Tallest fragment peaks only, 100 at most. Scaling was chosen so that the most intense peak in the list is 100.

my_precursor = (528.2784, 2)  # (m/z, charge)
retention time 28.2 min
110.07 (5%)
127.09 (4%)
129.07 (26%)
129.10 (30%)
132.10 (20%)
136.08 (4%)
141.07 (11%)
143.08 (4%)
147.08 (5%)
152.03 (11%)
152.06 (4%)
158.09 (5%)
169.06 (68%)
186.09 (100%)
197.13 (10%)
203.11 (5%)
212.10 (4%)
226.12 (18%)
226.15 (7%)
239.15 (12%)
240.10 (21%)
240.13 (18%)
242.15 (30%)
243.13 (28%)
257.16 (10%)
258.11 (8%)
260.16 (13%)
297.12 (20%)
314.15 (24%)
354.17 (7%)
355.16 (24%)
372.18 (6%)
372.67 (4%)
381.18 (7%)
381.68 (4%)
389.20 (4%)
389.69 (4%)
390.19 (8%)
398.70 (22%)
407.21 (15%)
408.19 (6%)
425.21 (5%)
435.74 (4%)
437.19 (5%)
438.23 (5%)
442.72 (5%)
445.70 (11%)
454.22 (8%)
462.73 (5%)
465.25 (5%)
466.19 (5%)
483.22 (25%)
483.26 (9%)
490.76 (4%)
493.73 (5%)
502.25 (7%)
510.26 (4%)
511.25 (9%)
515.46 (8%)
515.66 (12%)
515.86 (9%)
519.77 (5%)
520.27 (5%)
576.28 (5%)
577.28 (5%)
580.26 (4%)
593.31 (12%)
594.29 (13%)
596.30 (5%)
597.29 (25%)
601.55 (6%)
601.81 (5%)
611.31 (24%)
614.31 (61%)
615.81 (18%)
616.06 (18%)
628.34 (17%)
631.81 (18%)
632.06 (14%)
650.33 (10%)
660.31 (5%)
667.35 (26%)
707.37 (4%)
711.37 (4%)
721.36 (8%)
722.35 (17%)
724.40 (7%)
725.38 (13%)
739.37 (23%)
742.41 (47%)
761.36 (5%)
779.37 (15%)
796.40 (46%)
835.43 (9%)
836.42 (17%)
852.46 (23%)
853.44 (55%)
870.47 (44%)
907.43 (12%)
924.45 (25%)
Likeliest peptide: GQQKPQEQI
Match confidence: high, 99%
Could also be: -
Modifications: none
Elemental formula: C44H74N14O16
Calculated monoisotopic mass: 1054.5407 Da
Mass error: +1.4 ppm
Share of listed intensity explained: 63%
Cleavages seen: 6 of 8
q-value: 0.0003
Species: Homo sapiens
Precursor neutral mass: 1054.542 Da
Residues the ladder does not order: G1-Q2, P5-Q6
Fragment assignments:
132.10 y1
158.09 a2
169.06 b2-NH3
186.09 b2
226.12 int PQ
226.15 int KP
240.10 int QE-H2O
242.15 y2-H2O
243.13 y2-NH3
257.16 int QK
258.11 int QE
260.16 y2
297.12 b3-NH3
314.15 b3
355.16 int PQE
372.18 y3-NH3
389.20 y3
389.69 b7-H2O²⁺
390.19 b7-NH3²⁺
398.70 b7²⁺
425.21 b4-NH3
435.74 y7²⁺
454.22 b8-NH3²⁺
462.73 b8²⁺
483.22 int PQEQ
483.26 int KPQE
490.76 y8-H2O²⁺
519.77 precursor-NH3²⁺
520.27 precursor-NH3²⁺+i
596.30 y5-H2O
597.29 y5-NH3
614.31 y5
650.33 b6-NH3
667.35 b6
724.40 y6-H2O
725.38 y6-NH3
742.41 y6
779.37 b7-NH3
796.40 b7
852.46 y7-H2O
853.44 y7-NH3
870.47 y7
907.43 b8-NH3
924.45 b8

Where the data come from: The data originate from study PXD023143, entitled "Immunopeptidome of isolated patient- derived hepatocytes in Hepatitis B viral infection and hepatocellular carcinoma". The specimen is from Homo sapiens. Conditions of this sample: extract: HLA-I bound peptides (immunoprecipitation). No protease was used to prepare these peptides. Acquisition details: instrument Orbitrap Fusion Lumos, fragmentation HCD.